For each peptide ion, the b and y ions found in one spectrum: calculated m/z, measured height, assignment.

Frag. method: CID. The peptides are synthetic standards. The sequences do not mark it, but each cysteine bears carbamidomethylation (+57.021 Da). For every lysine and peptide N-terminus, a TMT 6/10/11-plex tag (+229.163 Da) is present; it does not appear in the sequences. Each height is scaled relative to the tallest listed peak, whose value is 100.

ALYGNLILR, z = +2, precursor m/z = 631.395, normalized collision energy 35
(288.203, 9) [y2]
(301.207, 56) [b1]
(343.221, 4) [y6(2+)]
(401.287, 7) [y3]
(414.291, 58) [b2]
(481.295, 3) [y8(2+)]
(514.371, 31) [y4]
(577.355, 35) [b3]
(634.376, 2) [b4]
(685.436, 43) [y6]
(748.419, 60) [b5]
(848.499, 100) [y7]
(861.503, 99) [b6]
(961.583, 51) [y8]
(974.587, 84) [b7]
(1087.671, 63) [b8]

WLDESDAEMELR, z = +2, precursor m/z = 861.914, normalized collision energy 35
(288.203, 22) [y2]
(374.687, 1) [y6(2+)]
(416.250, 22) [b1]
(417.246, 4) [y3]
(529.334, 16) [b2]
(548.286, 29) [y4]
(644.361, 100) [b3]
(654.293, 1) [y11(2+)]
(677.329, 3) [y5]
(748.366, 96) [y6]
(773.403, 18) [b4]
(950.425, 19) [y8]
(975.462, 86) [b6]
(1046.499, 11) [b7]
(1079.467, 76) [y9]
(1175.542, 27) [b8]
(1194.494, 26) [y10]
(1306.582, 8) [b9]
(1307.578, 25) [y11]
(1435.625, 33) [b10]
(1548.709, 6) [b11]

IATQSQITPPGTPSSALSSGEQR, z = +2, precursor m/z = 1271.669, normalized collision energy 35
(414.291, 2) [b2]
(489.242, 1) [y4]
(515.339, 3) [b3]
(576.274, 2) [y5]
(643.398, 6) [b4]
(663.306, 3) [y6]
(730.430, 3) [b5]
(735.863, 1) [y15(2+)]
(776.390, 2) [y7]
(847.427, 2) [y8]
(858.488, 21) [b6]
(971.572, 31) [b7]
(1014.503, 1) [y20(2+)]
(1072.620, 78) [b8]
(1100.546, 1) [y22(2+)]
(1118.544, 18) [y11]
(1169.673, 2) [b9]
(1219.591, 4) [y12]
(1276.613, 8) [y13]
(1323.747, 1) [b11]
(1373.666, 7) [y14]
(1424.795, 10) [b12]
(1470.718, 100) [y15]
(1571.766, 27) [y16]
(1684.850, 7) [y17]
(1766.949, 1) [b16]
(1812.909, 3) [y18]
(1880.033, 1) [b17]
(1899.941, 5) [y19]

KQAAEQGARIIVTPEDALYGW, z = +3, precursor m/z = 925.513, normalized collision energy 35
(425.182, 5) [y3]
(609.303, 3) [y5]
(699.915, 3) [b9(2+)]
(756.457, 5) [b10(2+)]
(812.999, 15) [b11(2+)]
(857.561, 39) [b4]
(862.533, 40) [b12(2+)]
(913.057, 21) [b13(2+)]
(950.425, 11) [y8]
(1026.104, 10) [b15(2+)]
(1051.473, 10) [y9]
(1083.618, 24) [b16(2+)]
(1119.136, 56) [b17(2+)]
(1175.678, 100) [b18(2+)]
(1257.210, 18) [b19(2+)]
(1285.721, 13) [b20(2+)]

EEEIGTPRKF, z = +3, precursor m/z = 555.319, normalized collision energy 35
(359.213, 5) [b1]
(388.753, 10) [y4(2+)]
(439.276, 1) [y5(2+)]
(467.787, 2) [y6(2+)]
(488.255, 14) [b2]
(523.344, 15) [y2]
(524.329, 100) [y7(2+)]
(571.306, 4) [b8(2+)]
(588.851, 19) [y8(2+)]
(617.298, 48) [b3]
(653.372, 13) [y9(2+)]
(730.382, 9) [b4]
(776.498, 1) [y4]
(787.404, 12) [b5]
(888.451, 7) [b6]
(934.567, 2) [y6]

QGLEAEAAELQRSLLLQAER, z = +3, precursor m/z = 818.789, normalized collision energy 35
(304.162, 1) [y2]
(358.229, 17) [b1]
(365.216, 4) [y6(2+)]
(375.199, 4) [y3]
(415.250, 12) [b2]
(465.274, 8) [y8(2+)]
(503.257, 8) [y4]
(528.334, 18) [b3]
(543.325, 3) [y9(2+)]
(607.354, 3) [y10(2+)]
(616.341, 16) [y5]
(657.377, 43) [b4]
(663.896, 82) [y11(2+)]
(728.414, 31) [b5]
(729.425, 28) [y6]
(763.936, 23) [y13(2+)]
(799.455, 80) [y14(2+)]
(806.928, 11) [b13(2+)]
(842.509, 13) [y7]
(857.457, 49) [b6]
(863.976, 39) [y15(2+)]
(899.495, 65) [y16(2+)]
(920.012, 66) [b15(2+)]
(928.494, 22) [b7]
(929.541, 52) [y8]
(964.016, 15) [y17(2+)]
(976.554, 42) [b16(2+)]
(999.531, 19) [b8]
(1020.558, 16) [y18(2+)]
(1040.584, 53) [b17(2+)]
(1049.069, 100) [y19(2+)]
(1076.102, 24) [b18(2+)]
(1085.643, 2) [y9]
(1128.573, 39) [b9]
(1140.624, 98) [b19(2+)]
(1241.657, 8) [b10]
(1326.785, 1) [y11]
(1369.716, 3) [b11]

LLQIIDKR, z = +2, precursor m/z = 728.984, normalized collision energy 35
(343.254, 7) [b1]
(456.338, 7) [b2]
(532.377, 100) [y2]
(557.861, 2) [y7(2+)]
(584.397, 12) [b3]
(641.929, 4) [b7(2+)]
(647.404, 3) [y3]
(697.481, 19) [b4]
(760.488, 4) [y4]
(810.565, 5) [b5]
(873.572, 5) [y5]
(925.592, 91) [b6]
(1001.630, 5) [y6]
(1114.715, 8) [y7]
(1282.850, 6) [b7]